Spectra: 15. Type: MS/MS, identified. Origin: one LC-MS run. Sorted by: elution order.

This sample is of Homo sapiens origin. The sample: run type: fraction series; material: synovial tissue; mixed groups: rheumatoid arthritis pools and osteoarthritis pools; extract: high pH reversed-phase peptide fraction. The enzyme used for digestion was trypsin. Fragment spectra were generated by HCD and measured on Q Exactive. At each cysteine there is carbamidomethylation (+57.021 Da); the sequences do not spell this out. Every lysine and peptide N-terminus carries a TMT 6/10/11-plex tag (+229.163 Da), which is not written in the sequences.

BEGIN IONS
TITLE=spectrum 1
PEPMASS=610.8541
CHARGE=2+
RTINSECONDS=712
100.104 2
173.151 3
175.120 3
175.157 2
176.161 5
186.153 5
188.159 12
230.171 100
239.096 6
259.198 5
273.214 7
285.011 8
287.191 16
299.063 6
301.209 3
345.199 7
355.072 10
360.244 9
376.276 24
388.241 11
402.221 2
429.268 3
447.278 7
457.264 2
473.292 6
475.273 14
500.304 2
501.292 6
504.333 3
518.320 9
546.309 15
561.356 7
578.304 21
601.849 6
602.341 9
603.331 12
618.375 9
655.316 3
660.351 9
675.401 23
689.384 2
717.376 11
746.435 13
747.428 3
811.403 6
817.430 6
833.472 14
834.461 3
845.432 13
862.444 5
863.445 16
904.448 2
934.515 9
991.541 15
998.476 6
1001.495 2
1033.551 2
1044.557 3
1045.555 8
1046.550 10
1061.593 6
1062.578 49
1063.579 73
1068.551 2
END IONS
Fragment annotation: cleaved tag = 230.171 | y1 = 376.276 | y5 = 675.401 | b1 = 287.191 | b4 = 546.309 | y7 = 833.472 | b3 = 475.273 | y6 = 746.435 | b8 = 845.432 | b5 = 603.331 | b7 = 717.376 | b2 = 388.241 | y4 = 618.375 | y8 = 934.515 | a2 = 360.244 | b6 = 660.351 | parent-NH3^2+ = 602.341 | a3 = 447.278 | y3 = 561.356 | parent-H2O^2+ = 601.849 | a1 = 259.198 | y2 = 504.333 | b3-H2O = 457.264
ID: GTSAGGGQK - 0.99
Protein: Procollagen-lysine,2-oxoglutarate 5-dioxygenase 1 (PLOD1, Q02809) | Precursor neutral mass: 1219.694 Da

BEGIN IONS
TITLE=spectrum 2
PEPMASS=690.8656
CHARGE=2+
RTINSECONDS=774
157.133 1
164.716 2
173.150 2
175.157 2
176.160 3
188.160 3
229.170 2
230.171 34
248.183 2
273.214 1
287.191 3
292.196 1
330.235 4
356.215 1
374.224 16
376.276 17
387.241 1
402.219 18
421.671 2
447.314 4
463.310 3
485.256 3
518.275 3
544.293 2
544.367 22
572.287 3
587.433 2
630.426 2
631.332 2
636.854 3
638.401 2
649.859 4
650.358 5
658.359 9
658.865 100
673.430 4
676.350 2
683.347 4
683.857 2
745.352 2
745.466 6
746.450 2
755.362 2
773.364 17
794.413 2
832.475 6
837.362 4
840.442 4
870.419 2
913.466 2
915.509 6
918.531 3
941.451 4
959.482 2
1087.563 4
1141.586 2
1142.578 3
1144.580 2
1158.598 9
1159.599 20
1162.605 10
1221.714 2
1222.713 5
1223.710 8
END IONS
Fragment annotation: parent-CH4SO^2+ = 658.865 | cleaved tag = 230.171 | y3 = 544.367 | b2 = 402.219 | y1 = 376.276 | b6-CH4SO = 773.364 | a2 = 374.224 | y7-CH4SO = 915.509 | y6 = 832.475 | y2 = 447.314 | b8-CH4SO = 941.451 | b6 = 837.362 | b3-CH4SO = 485.256 | b4-CH4SO = 572.287 | b1 = 287.191 | b7-CH4SO = 870.419
ID: GDM[Oxidation]SSNPAK - 0.99
Protein: Tenascin (TNC, P24821) | Precursor neutral mass: 1379.717 Da

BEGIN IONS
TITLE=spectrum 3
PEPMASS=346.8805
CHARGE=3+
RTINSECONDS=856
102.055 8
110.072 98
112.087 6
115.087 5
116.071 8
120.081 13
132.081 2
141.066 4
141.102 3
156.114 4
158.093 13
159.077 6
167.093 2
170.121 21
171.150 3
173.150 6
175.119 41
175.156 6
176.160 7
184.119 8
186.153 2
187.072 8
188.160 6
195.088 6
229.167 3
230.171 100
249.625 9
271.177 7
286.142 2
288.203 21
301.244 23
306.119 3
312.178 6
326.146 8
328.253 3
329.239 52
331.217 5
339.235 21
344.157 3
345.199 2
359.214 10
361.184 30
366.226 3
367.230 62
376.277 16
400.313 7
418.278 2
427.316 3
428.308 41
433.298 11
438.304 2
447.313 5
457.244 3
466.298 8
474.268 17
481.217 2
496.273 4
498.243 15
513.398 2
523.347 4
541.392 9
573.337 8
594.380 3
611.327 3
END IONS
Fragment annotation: cleaved tag = 230.171 | imm(H) = 110.072 | b1 = 329.239 | y1 = 175.119 | b2 = 428.308 | y3 = 361.184 | a1 = 301.244 | y4 = 498.243 | y1-NH3 = 158.093 | b3 = 541.392 | y4^2+ = 249.625 | internal GE = 187.072 | imm(E) = 102.055 | a2 = 400.313 | imm(R-NH3) = 112.087 | internal HG = 195.088 | internal GE-CO = 159.077 | y3-NH3 = 344.157 | y5 = 611.327 | y4-NH3 = 481.217 | a3 = 513.398 | internal HG-CO = 167.093
ID: VVLHGER - 0.99
Protein: Deoxyribonuclease-1-like 1 (DNASE1L1, P49184) | Precursor neutral mass: 1037.620 Da

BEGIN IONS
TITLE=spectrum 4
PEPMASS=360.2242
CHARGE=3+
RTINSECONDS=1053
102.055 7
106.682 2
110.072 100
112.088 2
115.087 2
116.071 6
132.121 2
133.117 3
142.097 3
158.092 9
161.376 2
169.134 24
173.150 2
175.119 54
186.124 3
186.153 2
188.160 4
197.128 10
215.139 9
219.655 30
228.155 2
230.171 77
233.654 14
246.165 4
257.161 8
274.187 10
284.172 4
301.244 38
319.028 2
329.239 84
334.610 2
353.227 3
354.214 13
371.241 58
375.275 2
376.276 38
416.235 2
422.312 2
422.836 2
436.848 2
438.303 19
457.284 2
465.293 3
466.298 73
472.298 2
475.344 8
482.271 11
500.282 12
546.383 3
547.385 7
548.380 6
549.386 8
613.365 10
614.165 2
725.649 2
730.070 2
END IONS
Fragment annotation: imm(H) = 110.072 | b1 = 329.239 | cleaved tag = 230.171 | b2 = 466.298 | y3 = 371.241 | y1 = 175.119 | a1 = 301.244 | internal PV-CO = 169.134 | a2 = 438.303 | b2^2+ = 233.654 | y4 = 500.282 | y4-H2O = 482.271 | y2 = 274.187 | internal PV = 197.128 | y5 = 613.365 | y1-NH3 = 158.092 | y2-NH3 = 257.161 | imm(E) = 102.055 | y3-H2O = 353.227 | y3^2+ = 186.124 | imm(R-NH3) = 112.088
ID: VHLEPVR - 0.99
Protein: Carboxypeptidase Q (CPQ, Q9Y646) | Precursor neutral mass: 1077.651 Da

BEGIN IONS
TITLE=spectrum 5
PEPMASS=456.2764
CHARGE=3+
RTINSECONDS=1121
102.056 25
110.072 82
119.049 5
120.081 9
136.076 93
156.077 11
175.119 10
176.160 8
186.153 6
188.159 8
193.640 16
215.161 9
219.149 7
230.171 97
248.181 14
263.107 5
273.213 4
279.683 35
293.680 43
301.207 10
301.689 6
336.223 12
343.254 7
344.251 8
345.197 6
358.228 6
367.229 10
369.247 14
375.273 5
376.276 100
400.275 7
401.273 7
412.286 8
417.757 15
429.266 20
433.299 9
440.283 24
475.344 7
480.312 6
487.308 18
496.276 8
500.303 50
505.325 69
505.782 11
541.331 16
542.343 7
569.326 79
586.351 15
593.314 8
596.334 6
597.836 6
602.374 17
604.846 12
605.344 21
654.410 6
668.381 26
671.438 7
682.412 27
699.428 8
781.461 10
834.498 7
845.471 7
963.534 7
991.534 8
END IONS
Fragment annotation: y1 = 376.276 | cleaved tag = 230.171 | imm(Y) = 136.076 | b3-NH3 = 569.326 | y2 = 505.325 | b3^2+ = 293.680 | b4-NH3 = 682.412 | y3 = 668.381 | imm(E) = 102.056 | b2-NH3 = 440.283 | y2-H2O = 487.308 | b1^2+ = 193.640 | b3 = 586.351 | y4 = 781.461 | b4 = 699.428 | b6 = 991.534 | b6^2+ = 496.276 | y6-H2O = 963.534 | a4 = 671.438 | b5-NH3 = 845.471
ID: RAELYEK - 0.99
Protein: Tetratricopeptide repeat protein 1 (TTC1, Q99614) | Precursor neutral mass: 1365.807 Da

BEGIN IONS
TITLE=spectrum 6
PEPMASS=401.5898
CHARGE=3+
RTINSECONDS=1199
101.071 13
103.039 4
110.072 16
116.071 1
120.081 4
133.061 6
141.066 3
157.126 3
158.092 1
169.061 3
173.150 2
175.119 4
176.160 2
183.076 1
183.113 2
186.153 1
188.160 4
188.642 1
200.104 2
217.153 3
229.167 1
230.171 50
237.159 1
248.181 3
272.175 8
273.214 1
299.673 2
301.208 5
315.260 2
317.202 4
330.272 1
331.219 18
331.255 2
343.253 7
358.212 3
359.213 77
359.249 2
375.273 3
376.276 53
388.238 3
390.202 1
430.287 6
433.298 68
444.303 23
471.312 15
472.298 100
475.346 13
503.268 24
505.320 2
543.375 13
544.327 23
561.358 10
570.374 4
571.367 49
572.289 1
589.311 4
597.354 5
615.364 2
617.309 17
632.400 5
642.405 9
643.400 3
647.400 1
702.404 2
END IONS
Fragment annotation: b2 = 472.298 | b1 = 359.213 | y2 = 433.298 | y1 = 376.276 | cleaved tag = 230.171 | b3 = 571.367 | a2 = 444.303 | y3-NH3 = 544.327 | a1 = 331.219 | a3 = 543.375 | imm(Q) = 101.071 | y3 = 561.358 | b4 = 642.405 | y4 = 632.400 | y2^2+ = 217.153 | internal AQ = 200.104 | y1-NH3 = 359.249 | y4-NH3 = 615.364 | y1^2+ = 188.642
ID: ELVAQGK - 0.95
Precursor neutral mass: 1201.748 Da

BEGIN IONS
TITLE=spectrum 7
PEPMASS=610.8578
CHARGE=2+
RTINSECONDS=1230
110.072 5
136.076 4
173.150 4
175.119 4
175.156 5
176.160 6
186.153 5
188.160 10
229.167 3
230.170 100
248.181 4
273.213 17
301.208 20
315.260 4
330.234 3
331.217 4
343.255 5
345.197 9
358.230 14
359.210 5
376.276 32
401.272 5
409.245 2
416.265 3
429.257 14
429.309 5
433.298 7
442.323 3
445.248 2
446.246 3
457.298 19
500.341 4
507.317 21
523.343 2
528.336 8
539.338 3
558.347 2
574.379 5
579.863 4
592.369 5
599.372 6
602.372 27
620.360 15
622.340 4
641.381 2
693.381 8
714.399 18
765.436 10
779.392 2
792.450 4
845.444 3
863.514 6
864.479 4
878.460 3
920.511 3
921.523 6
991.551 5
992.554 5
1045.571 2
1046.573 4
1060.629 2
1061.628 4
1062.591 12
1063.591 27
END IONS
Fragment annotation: cleaved tag = 230.170 | y1 = 376.276 | y2 = 433.298 | b1 = 343.255 | a1 = 315.260 | b6 = 845.444 | y6 = 878.460 | b2 = 442.323 | y5 = 779.392
ID: IVACDGK - 0.90
Protein: Transcription initiation factor IIA subunit 2 (GTF2A2, P52657) | Precursor neutral mass: 1219.701 Da

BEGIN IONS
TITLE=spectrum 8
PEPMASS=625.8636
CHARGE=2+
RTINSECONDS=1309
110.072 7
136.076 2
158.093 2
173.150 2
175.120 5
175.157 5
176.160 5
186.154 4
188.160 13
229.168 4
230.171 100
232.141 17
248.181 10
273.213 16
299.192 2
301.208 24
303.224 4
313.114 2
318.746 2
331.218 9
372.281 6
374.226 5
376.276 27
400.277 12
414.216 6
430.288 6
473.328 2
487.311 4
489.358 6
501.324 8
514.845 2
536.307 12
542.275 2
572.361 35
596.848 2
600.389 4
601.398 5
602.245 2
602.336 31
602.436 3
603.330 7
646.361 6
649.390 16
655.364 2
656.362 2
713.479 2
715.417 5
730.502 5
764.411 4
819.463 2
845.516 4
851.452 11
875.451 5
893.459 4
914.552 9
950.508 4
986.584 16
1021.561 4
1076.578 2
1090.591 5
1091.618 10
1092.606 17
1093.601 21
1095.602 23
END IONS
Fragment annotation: cleaved tag = 230.171 | b4 = 602.336 | y1 = 376.276 | b1 = 301.208 | y3 = 649.390 | a1 = 273.213 | b2 = 400.277 | y2 = 536.307 | y5 = 851.452 | a2 = 372.281 | b5 = 715.417 | b6 = 875.451 | b3 = 487.311
ID: AVSDICK - 0.99
Precursor neutral mass: 1249.713 Da

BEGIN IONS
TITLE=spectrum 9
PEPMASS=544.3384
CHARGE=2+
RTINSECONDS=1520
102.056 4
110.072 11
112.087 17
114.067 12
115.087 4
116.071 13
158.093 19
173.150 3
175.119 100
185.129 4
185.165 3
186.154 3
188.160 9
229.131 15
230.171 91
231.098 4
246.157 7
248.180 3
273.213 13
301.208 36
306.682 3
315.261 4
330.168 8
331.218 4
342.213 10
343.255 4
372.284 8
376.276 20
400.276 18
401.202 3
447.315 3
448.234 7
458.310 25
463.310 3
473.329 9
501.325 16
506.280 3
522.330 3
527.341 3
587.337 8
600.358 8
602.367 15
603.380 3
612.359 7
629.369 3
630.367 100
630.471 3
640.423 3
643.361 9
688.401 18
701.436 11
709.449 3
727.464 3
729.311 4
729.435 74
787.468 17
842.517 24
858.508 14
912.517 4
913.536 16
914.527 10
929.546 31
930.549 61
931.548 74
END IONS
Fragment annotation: b4 = 630.367 | y1 = 175.119 | cleaved tag = 230.171 | b5 = 729.435 | b1 = 301.208 | y4 = 458.310 | b6 = 842.517 | y1-NH3 = 158.093 | b2 = 400.276 | y6 = 688.401 | imm(R-NH3) = 112.087 | y7 = 787.468 | b3 = 501.325 | y2-NH3 = 229.131 | a1 = 273.213 | a5 = 701.436 | y3-NH3 = 342.213 | a3 = 473.329 | internal VTE = 330.168 | a2 = 372.284 | b4-H2O = 612.359 | y2 = 246.157 | imm(E) = 102.056 | internal TE = 231.098 | internal LA = 185.129
ID: AVTEVLAR - 0.99
Protein: Endophilin-A2 (SH3GL1, Q99961) | Precursor neutral mass: 1086.662 Da

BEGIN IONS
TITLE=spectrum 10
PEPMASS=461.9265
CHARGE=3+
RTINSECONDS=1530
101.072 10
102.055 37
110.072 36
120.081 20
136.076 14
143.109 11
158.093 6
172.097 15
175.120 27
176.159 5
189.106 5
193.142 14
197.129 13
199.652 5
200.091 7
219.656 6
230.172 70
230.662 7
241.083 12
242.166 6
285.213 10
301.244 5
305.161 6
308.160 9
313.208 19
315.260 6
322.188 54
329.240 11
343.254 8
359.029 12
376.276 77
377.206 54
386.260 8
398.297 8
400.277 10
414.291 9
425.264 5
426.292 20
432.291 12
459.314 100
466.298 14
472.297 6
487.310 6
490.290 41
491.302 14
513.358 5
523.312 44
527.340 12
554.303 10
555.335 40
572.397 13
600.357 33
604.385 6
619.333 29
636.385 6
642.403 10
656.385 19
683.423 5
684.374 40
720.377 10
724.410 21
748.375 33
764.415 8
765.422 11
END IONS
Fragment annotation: y2-CH4SO = 459.314 | y1 = 376.276 | cleaved tag = 230.172 | b1 = 377.206 | y2 = 523.312 | b2 = 490.290 | b4-CH4SO = 684.374 | b3-CH4SO = 555.335 | imm(E) = 102.055 | b4 = 748.375 | b3 = 619.333 | b2-CH4SO = 426.292 | y3-CH4SO = 572.397 | a4 = 720.377
ID: M[Oxidation]LEEIM[Oxidation]K - 0.99
Protein: Fibrinogen gamma chain (FGG, P02679) | Precursor neutral mass: 1382.758 Da

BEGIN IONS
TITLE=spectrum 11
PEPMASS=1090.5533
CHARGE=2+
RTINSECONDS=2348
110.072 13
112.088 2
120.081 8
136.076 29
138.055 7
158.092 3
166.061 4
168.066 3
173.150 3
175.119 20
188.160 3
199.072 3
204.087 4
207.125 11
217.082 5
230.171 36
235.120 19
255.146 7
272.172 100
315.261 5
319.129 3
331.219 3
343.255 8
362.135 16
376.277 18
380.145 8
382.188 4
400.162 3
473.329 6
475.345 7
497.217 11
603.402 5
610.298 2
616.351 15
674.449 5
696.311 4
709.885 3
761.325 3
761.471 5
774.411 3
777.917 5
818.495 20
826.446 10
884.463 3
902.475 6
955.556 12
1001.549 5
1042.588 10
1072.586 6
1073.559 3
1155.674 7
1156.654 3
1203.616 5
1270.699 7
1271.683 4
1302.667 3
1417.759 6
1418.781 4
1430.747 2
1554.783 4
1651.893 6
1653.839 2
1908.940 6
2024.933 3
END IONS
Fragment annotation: y2 = 272.172 | cleaved tag = 230.171 | y1 = 175.119 | b4 = 616.351 | imm(F) = 120.081 | b1 = 343.255 | y2-NH3 = 255.146 | b7 = 902.475 | b16 = 1908.940 | b9 = 1072.586 | a3 = 473.329 | b8 = 1001.549 | b10 = 1203.616 | a1 = 315.261 | b6 = 774.411 | y1-NH3 = 158.092 | b7-H2O = 884.463 | imm(R-NH3) = 112.088 | b12 = 1430.747
ID: IGTDGTQVAMVQFTDDPR - 0.99
Protein: Collagen alpha-1(XIV) chain (COL14A1, Q05707) | Precursor neutral mass: 2179.092 Da

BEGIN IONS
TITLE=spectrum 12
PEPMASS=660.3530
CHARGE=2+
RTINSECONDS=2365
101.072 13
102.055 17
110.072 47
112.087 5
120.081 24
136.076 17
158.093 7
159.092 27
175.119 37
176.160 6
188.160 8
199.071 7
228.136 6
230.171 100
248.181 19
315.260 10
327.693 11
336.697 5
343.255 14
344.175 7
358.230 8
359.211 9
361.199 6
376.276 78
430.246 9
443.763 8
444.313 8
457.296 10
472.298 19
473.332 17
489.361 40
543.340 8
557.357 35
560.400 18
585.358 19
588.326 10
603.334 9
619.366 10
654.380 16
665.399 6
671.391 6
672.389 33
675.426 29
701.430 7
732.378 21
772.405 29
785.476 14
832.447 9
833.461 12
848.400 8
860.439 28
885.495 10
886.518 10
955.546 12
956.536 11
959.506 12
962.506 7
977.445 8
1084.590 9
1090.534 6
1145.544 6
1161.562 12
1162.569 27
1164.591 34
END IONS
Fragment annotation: cleaved tag = 230.171 | y1 = 175.119 | b5 = 860.439 | imm(W) = 159.092 | b4 = 732.378 | b2 = 472.298 | imm(E) = 102.055 | b1 = 343.255 | imm(Q) = 101.072 | b6 = 959.506 | a1 = 315.260 | y4 = 588.326 | b3 = 603.334 | a5 = 832.447 | y7 = 977.445 | y6 = 848.400 | y2-NH3 = 344.175 | y1-NH3 = 158.093 | y2 = 361.199 | imm(R-NH3) = 112.087
ID: LEMEQVWR - 0.99
Protein: Lysosomal alpha-mannosidase (MAN2B1, O00754) | Precursor neutral mass: 1318.691 Da

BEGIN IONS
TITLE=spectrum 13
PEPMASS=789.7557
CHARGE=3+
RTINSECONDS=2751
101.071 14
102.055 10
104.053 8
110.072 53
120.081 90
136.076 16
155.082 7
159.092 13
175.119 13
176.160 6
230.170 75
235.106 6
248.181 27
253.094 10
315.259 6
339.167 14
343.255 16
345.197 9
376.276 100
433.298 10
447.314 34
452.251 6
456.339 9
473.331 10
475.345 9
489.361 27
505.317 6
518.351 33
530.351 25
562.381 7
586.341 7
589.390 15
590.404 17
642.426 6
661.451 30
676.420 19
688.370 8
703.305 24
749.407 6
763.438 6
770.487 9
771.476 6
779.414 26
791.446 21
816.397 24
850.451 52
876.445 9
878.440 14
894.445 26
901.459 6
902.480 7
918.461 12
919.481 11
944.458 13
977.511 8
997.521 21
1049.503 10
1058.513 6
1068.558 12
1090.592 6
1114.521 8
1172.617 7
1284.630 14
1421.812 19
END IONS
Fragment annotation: y1 = 376.276 | imm(F) = 120.081 | cleaved tag = 230.170 | y4 = 661.451 | y2 = 489.361 | b4 = 703.305 | b5 = 816.397 | y3 = 590.404 | imm(Q) = 101.071 | b6 = 944.458 | imm(E) = 102.055 | b1 = 345.197 | b8-H2O = 1114.521
ID: DDENLQTSFVDNVATLK - 0.99
Protein: Titin (TTN, Q8WZ42) | Precursor neutral mass: 2366.245 Da

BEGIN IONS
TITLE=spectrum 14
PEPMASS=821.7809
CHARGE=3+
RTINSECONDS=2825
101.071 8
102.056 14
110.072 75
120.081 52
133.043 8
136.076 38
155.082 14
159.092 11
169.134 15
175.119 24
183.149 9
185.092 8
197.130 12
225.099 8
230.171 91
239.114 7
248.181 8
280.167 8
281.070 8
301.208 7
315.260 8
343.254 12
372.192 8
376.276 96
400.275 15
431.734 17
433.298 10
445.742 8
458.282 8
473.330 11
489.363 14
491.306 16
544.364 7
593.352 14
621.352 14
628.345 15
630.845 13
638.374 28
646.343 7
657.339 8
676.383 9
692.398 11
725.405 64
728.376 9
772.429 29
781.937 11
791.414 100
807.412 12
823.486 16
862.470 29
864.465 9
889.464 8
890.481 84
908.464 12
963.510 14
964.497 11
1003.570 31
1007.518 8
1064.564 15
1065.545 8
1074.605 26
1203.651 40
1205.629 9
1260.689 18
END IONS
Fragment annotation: b5 = 791.414 | y1 = 376.276 | cleaved tag = 230.171 | b6 = 890.481 | imm(H) = 110.072 | y4 = 725.405 | imm(F) = 120.081 | b9 = 1203.651 | b7 = 1003.570 | y5 = 862.470 | y3 = 638.374 | b8 = 1074.605 | y9 = 1260.689 | y5^2+ = 431.734 | y2 = 491.306 | b2 = 400.275 | internal PV-CO = 169.134 | y7 = 1064.564 | y6 = 963.510 | y3-NH3 = 621.352 | imm(E) = 102.056 | y9^2+ = 630.845 | internal PV = 197.130 | b1 = 343.254 | b4 = 676.383 | internal HS = 225.099 | a1 = 315.260 | internal TH = 239.114
ID: LGFEDVIAEPVTTHSFDK - 0.99
Protein: Caveolin-2 (CAV2, P51636) | Precursor neutral mass: 2462.321 Da

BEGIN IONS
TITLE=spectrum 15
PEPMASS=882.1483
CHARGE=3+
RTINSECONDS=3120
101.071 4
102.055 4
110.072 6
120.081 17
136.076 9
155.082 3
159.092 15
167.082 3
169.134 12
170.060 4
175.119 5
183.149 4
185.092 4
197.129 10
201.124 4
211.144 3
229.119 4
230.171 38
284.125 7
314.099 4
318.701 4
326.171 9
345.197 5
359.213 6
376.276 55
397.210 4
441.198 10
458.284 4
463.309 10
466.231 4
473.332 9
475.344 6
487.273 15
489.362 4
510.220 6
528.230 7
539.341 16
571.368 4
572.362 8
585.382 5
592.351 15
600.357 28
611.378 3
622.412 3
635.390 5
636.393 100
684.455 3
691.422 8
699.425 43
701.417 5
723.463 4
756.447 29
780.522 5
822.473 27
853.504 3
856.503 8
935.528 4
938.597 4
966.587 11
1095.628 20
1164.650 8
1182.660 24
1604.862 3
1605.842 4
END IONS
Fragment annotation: y3 = 636.393 | y1 = 376.276 | b4 = 699.425 | cleaved tag = 230.171 | b5 = 756.447 | b3 = 600.357 | y4 = 822.473 | b9 = 1182.660 | b8 = 1095.628 | y2 = 539.341 | b2 = 487.273 | imm(W) = 159.092 | internal PV-CO = 169.134 | b7 = 966.587 | internal PVED = 441.198 | internal PV = 197.129 | internal PVE = 326.171 | imm(Y) = 136.076 | a3 = 572.362 | b9-H2O = 1164.650 | internal PVEDS = 528.230 | b1 = 359.213 | internal SL = 201.124 | internal PL-CO = 183.149 | internal VE = 229.119 | imm(E) = 102.055 | internal GPLE = 397.210 | internal SP = 185.092 | y3^2+ = 318.701 | imm(Q) = 101.071 | b6 = 853.504 | internal GP = 155.082 | internal PL = 211.144 | internal SP-H2O = 167.082
ID: EQIVGPLESPVEDSLWPYK - 0.99
Protein: Deoxynucleoside triphosphate triphosphohydrolase SAMHD1 (SAMHD1, Q9Y3Z3) | Precursor neutral mass: 2643.423 Da